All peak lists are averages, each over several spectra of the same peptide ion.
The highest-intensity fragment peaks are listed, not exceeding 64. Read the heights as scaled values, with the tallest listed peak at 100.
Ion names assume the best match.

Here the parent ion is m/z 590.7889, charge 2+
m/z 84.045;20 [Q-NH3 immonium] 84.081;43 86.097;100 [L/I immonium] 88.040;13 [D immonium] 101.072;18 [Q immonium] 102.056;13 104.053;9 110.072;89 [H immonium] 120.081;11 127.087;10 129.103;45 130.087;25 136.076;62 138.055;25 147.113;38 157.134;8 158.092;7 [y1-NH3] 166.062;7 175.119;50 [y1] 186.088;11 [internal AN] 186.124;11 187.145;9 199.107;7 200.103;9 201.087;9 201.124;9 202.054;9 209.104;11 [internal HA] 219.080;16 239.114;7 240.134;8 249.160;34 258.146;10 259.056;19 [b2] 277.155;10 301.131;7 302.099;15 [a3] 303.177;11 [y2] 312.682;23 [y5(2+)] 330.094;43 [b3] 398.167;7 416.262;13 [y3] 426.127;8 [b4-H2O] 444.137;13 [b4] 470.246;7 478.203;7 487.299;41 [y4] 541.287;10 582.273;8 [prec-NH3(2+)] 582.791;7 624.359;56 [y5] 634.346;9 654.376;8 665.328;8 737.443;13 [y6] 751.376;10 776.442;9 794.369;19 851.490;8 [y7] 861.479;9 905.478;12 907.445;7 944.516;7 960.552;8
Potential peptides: {"[Formyl]-DDANIHAIQR": "very high, 99%"}
Molecular formula: C48H77N17O18
Theoretical neutral mass: 1179.5632 Da
Share of listed intensity explained: 50%
Backbone bonds with an ion: 8 of 9
Protein match: Phosphoheptose isomerase (gmhA, P63224)
Residues: 23-32
Species: Escherichia coli

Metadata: Taxon: Escherichia coli. Spectra were acquired by HCD fragmentation.